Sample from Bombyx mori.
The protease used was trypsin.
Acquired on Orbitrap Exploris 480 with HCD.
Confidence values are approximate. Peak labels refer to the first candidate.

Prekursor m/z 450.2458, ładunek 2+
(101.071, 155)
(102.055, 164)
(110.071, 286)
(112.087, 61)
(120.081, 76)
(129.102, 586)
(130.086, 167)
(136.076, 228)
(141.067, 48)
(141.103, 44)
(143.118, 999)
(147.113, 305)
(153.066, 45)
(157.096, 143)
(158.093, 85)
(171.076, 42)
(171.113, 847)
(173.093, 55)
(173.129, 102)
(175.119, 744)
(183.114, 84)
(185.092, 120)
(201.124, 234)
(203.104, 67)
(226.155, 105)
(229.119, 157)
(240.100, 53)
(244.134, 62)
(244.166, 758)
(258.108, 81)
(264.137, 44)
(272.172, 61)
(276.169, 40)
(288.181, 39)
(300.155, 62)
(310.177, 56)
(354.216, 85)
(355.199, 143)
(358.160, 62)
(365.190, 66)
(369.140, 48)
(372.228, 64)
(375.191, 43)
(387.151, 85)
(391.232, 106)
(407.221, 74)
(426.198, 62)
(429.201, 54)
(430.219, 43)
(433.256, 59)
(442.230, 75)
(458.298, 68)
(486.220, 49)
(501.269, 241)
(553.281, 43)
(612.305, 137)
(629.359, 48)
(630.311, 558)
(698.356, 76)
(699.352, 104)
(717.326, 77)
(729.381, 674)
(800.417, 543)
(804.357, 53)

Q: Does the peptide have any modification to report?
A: Negative.

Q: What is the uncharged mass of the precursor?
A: Using (m/z − 1.00728) × 2, the mass is 898.477 Da.

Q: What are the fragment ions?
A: 147.113 -> y1 | 244.166 -> y2 | 372.228 -> y3 | 501.269 -> y4 | 630.311 -> y5 | 729.381 -> y6 | 365.190 -> y6^2 | 800.417 -> y7 | 171.113 -> b2 | 129.102 -> y1-H2O | 130.086 -> y1-NH3 | 226.155 -> y2-H2O | 354.216 -> y3-H2O | 355.199 -> y3-NH3 | 612.305 -> y5-H2O | 143.118 -> a2 | 201.124 -> int. VE-CO | 229.119 -> int. VE | 240.100 -> int. EQ-H2O | 258.108 -> int. EQ | 300.155 -> int. AVE | 358.160 -> int. VEE | 369.140 -> int. EEQ-H2O | 387.151 -> int. EEQ | 429.201 -> int. AVEE | 486.220 -> int. VEEQ | 101.071 -> Imm-Q | 102.055 -> Imm-E

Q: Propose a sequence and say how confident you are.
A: {"VAVEEQPK": "very strong"}

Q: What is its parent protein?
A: Tudor domain-containing protein (A0A8R2LXM0), residues 1540 to 1547; number of other genes with the same peptide: 2.

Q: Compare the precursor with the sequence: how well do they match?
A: The computed m/z is 450.2453; the error is therefore +1.2 ppm.

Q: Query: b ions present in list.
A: b2.